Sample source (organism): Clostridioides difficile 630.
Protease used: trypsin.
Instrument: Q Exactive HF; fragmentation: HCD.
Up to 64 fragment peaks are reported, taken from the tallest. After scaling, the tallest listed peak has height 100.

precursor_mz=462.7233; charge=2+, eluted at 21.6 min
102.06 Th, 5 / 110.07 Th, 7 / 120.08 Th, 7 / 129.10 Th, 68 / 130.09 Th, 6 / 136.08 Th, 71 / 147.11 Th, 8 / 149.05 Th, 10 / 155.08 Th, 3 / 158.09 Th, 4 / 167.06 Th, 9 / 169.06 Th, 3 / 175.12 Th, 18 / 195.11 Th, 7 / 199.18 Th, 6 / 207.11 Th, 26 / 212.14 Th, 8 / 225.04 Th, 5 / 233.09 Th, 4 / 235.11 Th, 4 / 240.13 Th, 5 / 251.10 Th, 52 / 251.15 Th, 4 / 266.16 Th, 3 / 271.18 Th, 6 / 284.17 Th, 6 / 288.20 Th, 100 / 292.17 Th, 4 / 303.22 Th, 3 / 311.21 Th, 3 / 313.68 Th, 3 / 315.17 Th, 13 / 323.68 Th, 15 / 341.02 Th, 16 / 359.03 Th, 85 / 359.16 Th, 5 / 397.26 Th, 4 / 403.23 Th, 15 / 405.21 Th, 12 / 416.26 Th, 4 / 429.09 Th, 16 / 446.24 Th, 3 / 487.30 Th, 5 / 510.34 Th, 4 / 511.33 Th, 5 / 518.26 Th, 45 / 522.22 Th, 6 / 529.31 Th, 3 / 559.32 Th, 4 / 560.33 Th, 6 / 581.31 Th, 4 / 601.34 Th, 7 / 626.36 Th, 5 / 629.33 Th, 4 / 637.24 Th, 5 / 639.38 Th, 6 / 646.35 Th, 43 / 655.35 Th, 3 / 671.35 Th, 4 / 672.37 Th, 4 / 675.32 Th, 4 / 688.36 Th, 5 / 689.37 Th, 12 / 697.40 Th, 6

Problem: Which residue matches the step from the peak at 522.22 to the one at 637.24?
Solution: The difference is 115.02, which corresponds to aspartate (D), residue mass 115.03.

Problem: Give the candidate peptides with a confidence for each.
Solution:
1) DYKDDLR | secure, 99%

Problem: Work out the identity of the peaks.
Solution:
* 136.08 = imm(Y)
* 158.09 = y1-NH3
* 175.12 = y1
* 251.10 = a2
* 271.18 = y2-NH3
* 288.20 = y2
* 292.17 = int YK
* 315.17 = y5-NH3(2+)
* 323.68 = y5(2+)
* 359.16 = int KDD
* 403.23 = y3
* 405.21 = y6(2+)
* 518.26 = y4
* 522.22 = b4
* 629.33 = y5-NH3
* 637.24 = b5
* 646.35 = y5

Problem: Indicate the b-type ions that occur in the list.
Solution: b4 and b5.

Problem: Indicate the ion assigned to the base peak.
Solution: m/z 288.20 represents y2, namely the last 2 residues (LR), charge 1+.